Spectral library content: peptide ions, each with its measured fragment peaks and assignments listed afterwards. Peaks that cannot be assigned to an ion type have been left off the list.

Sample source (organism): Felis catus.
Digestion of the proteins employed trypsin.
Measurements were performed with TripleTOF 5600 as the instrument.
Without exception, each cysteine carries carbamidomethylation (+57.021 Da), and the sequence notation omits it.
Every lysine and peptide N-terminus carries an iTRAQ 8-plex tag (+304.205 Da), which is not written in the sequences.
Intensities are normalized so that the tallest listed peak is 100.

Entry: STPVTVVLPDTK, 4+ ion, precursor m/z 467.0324
298.177   33.3 "TPV internal"
364.244   9.2 "a1+"
382.726   8.4 "y4++"
392.244   52.4 "b1+"
451.312   77.0 "y1+"
465.298   12.6 "a2+"
475.277   76.6 "b2-H2O+"
493.290   100.0 "b2+"
552.364   47.1 "y2+"
649.377   12.3 "y3-H2O+"
667.382   23.1 "y3+"
689.412   23.5 "b4+"
746.442   12.2 "y4-H2O+"
764.437   27.9 "y4+"
772.448   32.6 "b5-H2O+"
790.463   28.3 "b5+"
889.522   8.9 "b6+"
Posterior probability: 99%

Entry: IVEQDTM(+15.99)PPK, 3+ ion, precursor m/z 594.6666
323.217   100.0 "y3++"
418.296   75.0 "b1+"
451.310   50.0 "y1+"
517.364   69.1 "b2+"
548.366   66.6 "y2+"
645.421   87.8 "y3+"
774.452   44.0 "b4+"
972.533   25.0 "b6-H2O+"
1137.593   16.7 "b7+"
Posterior probability: 99%